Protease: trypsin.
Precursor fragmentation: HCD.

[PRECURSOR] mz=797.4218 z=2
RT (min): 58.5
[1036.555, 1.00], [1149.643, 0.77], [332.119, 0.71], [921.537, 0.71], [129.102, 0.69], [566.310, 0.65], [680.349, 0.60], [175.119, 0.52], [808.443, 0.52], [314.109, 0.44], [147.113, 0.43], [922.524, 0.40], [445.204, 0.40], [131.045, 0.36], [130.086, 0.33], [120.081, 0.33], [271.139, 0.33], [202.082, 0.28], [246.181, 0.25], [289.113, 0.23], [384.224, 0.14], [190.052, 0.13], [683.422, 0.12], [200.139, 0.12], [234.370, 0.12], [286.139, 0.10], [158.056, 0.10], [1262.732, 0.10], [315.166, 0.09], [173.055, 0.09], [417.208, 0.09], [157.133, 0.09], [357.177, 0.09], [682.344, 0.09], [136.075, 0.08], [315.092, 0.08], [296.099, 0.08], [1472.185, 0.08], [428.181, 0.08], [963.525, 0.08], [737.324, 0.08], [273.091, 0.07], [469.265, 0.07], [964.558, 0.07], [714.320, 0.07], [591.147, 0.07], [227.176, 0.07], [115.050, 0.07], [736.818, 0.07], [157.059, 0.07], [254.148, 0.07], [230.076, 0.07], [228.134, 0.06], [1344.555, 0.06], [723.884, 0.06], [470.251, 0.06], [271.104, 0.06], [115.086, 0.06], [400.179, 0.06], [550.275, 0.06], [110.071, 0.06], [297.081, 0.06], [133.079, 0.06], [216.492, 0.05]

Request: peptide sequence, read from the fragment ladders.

Converting the precursor at m/z 797.4218 (2+) to neutral mass gives 1592.829 Da.

Reading the y ions from the C-terminus, with water plus a proton (19.018) as the start:
y1 175.119: +156.101 = R
y? 566.310: +391.191 = unidentified residues
y? 680.349: +114.039 = N
y? 808.443: +128.094 = K
y? 921.537: +113.094 = L/I
y? 1036.555: +115.018 = D
y? 1149.643: +113.088 = L/I
y? 1262.732: +113.089 = L/I
Last y ion to whole peptide (MH+): 331.10 = unidentified residues

From the N-terminus, the b series, with one proton (1.007) as its origin:
b1 131.045: +130.038 = S with the terminal +43.01
b3 332.119: +201.074 = a mass that would fit N + S
b4 445.204: +113.085 = L/I

Partial sequence: [Carbamyl]-S<gap 201.074>LLDLKN<gap 391.191>R. I and L are not distinguished.

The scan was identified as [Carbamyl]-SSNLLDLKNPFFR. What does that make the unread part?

- SN: calculated 201.075, observed 201.074
- PFF: calculated 391.190, observed 391.191
Whole peptide: calculated 1592.831 Da, measured 1592.829.

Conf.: 99%
Ions assigned:
* 120.08 = immonium F
* 131.05 = b1
* 175.12 = y1
* 200.14 = int. NL-CO
* 202.08 = int. SN
* 227.18 = int. LL
* 228.13 = int. NL
* 314.11 = b3-H2O
* 315.09 = b3-NH3
* 315.17 = int. SNL
* 332.12 = b3
* 417.21 = a4
* 428.18 = b4-NH3
* 445.20 = b4
* 566.31 = y4
* 680.35 = y5
* 723.88 = y12-NH3^2+
* 808.44 = y6
* 921.54 = y7
* 1036.56 = y8
* 1149.64 = y9
* 1262.73 = y10